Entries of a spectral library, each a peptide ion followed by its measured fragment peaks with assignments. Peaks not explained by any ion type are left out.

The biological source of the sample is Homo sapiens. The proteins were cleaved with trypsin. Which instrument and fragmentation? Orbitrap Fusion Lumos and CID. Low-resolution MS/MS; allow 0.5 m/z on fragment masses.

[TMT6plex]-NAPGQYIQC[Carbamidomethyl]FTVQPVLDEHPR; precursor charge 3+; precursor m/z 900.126
* [272.1, 0.06] "y2"
* [344.2, 0.06] "b1"
* [409.2, 0.11] "y3"
* [415.3, 0.17] "b2"
* [416.3, 0.04] "b2 M+1"
* [430.9, 0.12] "y11+++ or b6++"
* [482.0, 0.11] "y8++"
* [487.4, 0.13] "b7++"
* [538.3, 0.13] "y4"
* [595.3, 0.03] "y10++"
* [631.6, 0.47] "b9++"
* [636.3, 0.04] "y5-NH3"
* [653.3, 0.11] "y5"
* [654.3, 0.04] "y5 M+1"
* [697.4, 0.23] "b5"
* [698.4, 0.08] "b5 M+1"
* [746.4, 0.10] "b11-H2O++"
* [755.6, 0.12] "b11++"
* [766.4, 0.14] "y6"
* [767.4, 0.05] "y6 M+1"
* [860.5, 0.35] "b6"
* [861.5, 0.12] "b6 M+1"
* [863.6, 0.03] "y14++"
* [865.4, 0.04] "y7"
* [962.6, 1.00] "y8"
* [963.5, 0.62] "y8 M+1"
* [973.5, 0.44] "b7"
* [974.5, 0.28] "b7 M+1"
* [1073.5, 0.17] "y9-NH3"
* [1074.5, 0.10] "y9-NH3 M+1"
* [1090.6, 0.37] "y9"
* [1091.6, 0.30] "y9 M+1"
* [1101.6, 0.32] "b8"
* [1189.7, 0.15] "y10"
* [1214.5, 0.27] "b19++"
* [1261.6, 0.08] "b9"
* [1290.7, 0.12] "y11"
* [1408.6, 0.08] "b10"
* [1437.7, 0.04] "y12"
* [1491.7, 0.03] "b11-H2O"
* [1492.7, 0.03] "b11-NH3"
* [1509.7, 0.05] "b11"
* [1510.7, 0.05] "b11 M+1"
* [1597.8, 0.05] "y13"
* [1598.7, 0.05] "y13 M+1"
* [1608.8, 0.09] "b12"
* [1736.8, 0.09] "b13"
Assignment confidence: 99%

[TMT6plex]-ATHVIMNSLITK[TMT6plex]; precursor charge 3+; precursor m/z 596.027
* [319.8, 0.11] "b4++"
* [376.3, 0.73] "y1"
* [441.7, 0.19] "b6++"
* [477.3, 0.96] "y2"
* [478.4, 0.10] "y2 M+1"
* [498.8, 0.54] "b7++"
* [518.3, 0.03] "y7++"
* [533.3, 1.00] "b8-H2O++"
* [539.3, 0.08] "b3"
* [542.4, 0.55] "b8++"
* [638.3, 0.10] "b4"
* [646.5, 0.13] "b10-H2O++"
* [655.4, 0.90] "b10++"
* [697.0, 0.25] "b11-H2O++"
* [703.5, 0.15] "y4"
* [706.0, 0.58] "b11++"
* [751.4, 0.10] "b5"
* [790.5, 0.10] "y5"
* [882.5, 0.05] "b6"
* [904.5, 0.08] "y6"
* [1035.6, 0.03] "y7"
Assignment confidence: 99%

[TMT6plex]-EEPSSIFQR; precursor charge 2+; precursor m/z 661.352
* [286.2, 0.03] "y2-NH3"
* [303.2, 0.02] "y2"
* [331.2, 0.09] "a1"
* [359.2, 0.22] "b1"
* [432.2, 0.08] "y3-H2O"
* [433.2, 0.12] "y3-NH3"
* [450.3, 0.04] "y3"
* [460.3, 0.17] "a2"
* [488.2, 0.63] "b2"
* [585.3, 0.02] "b3"
* [650.4, 0.04] "y5"
* [652.5, 0.52] "p-H2O++"
* [672.3, 0.03] "b4"
* [737.5, 0.03] "y6"
* [741.4, 0.10] "b5-H2O"
* [759.4, 0.17] "b5"
* [817.5, 0.03] "y7-NH3"
* [834.5, 1.00] "y7"
* [835.6, 0.03] "y7 M+1"
* [844.5, 0.08] "a6"
* [854.5, 0.09] "b6-H2O"
* [872.5, 0.37] "b6"
* [945.4, 0.04] "y8-H2O"
* [946.5, 0.06] "y8-NH3"
* [947.5, 0.03] "y8-NH3 M+1"
* [963.5, 0.28] "y8"
* [964.5, 0.05] "y8 M+1"
* [991.6, 0.03] "a7"
* [1019.6, 0.26] "b7"
* [1147.6, 0.23] "b8"
Assignment confidence: 99%

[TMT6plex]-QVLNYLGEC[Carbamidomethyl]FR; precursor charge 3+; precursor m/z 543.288
* [322.2, 0.03] "y2"
* [334.8, 0.06] "y5++"
* [391.5, 0.18] "y6++"
* [424.5, 0.73] "b5++"
* [457.4, 0.04] "b2"
* [481.1, 1.00] "b6++"
* [509.6, 0.22] "b7++"
* [570.3, 0.04] "b3"
* [611.2, 0.09] "y4"
* [668.3, 0.75] "y5"
* [684.4, 0.14] "b4"
* [781.3, 0.08] "y6"
* [847.5, 0.23] "b5"
Assignment confidence: 99%

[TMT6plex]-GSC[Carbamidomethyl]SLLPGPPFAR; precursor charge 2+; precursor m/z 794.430
* [287.2, 0.02] "b1"
* [346.2, 0.03] "a2"
* [374.3, 0.03] "b2"
* [376.2, 0.04] "y3-NH3"
* [506.3, 0.04] "a3"
* [534.2, 0.04] "b3"
* [570.4, 0.07] "y5-NH3"
* [587.3, 0.07] "y5"
* [593.3, 0.04] "a4"
* [603.3, 0.03] "b4-H2O"
* [621.3, 0.14] "b4"
* [644.4, 0.07] "y6"
* [706.4, 0.25] "a5"
* [716.4, 0.05] "b5-H2O"
* [724.4, 0.21] "y7-NH3"
* [734.4, 0.52] "b5"
* [741.4, 1.00] "y7"
* [785.5, 0.21] "p-H2O++"
* [819.4, 0.12] "a6"
* [837.5, 0.03] "y8-NH3"
* [847.5, 0.95] "b6"
* [848.6, 0.02] "b6 M+1"
* [854.5, 0.19] "y8"
* [944.5, 0.03] "b7"
* [967.6, 0.09] "y9"
* [1001.6, 0.19] "b8"
* [1054.6, 0.09] "y10"
* [1214.7, 0.07] "y11"
* [1301.7, 0.08] "y12"
* [1342.7, 0.03] "b11"
* [1413.7, 0.09] "b12"
Assignment confidence: 99%